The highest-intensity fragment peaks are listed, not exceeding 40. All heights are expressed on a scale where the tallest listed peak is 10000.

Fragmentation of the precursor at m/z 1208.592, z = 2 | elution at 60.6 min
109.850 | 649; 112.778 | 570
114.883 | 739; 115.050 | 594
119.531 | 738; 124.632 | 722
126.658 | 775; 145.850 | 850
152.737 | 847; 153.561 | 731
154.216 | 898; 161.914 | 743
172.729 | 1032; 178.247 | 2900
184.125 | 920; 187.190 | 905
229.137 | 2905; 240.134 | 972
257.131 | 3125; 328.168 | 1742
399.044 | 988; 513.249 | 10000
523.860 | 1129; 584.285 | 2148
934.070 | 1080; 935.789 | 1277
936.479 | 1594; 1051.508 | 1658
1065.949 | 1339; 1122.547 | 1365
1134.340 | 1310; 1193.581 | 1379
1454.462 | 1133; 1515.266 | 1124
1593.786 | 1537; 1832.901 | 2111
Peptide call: (+26)-VMAQGAPAAATDLAADFANGELTGK
Match confidence: 40%
Assignments:
  229.14 a2
  240.13 internal-APA
  257.13 b2
  328.17 b3
  513.25 b5
  584.29 b6
  936.48 y9
  1051.51 y10
  1122.55 y11
  1193.58 y12
  1593.79 y16
  1832.90 y19

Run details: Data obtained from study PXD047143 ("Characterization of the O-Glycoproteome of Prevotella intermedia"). Biological source: Prevotella intermedia ATCC 25611 = DSM 20706. Proteolysis was carried out with trypsin. Instrument | Orbitrap Fusion Lumos.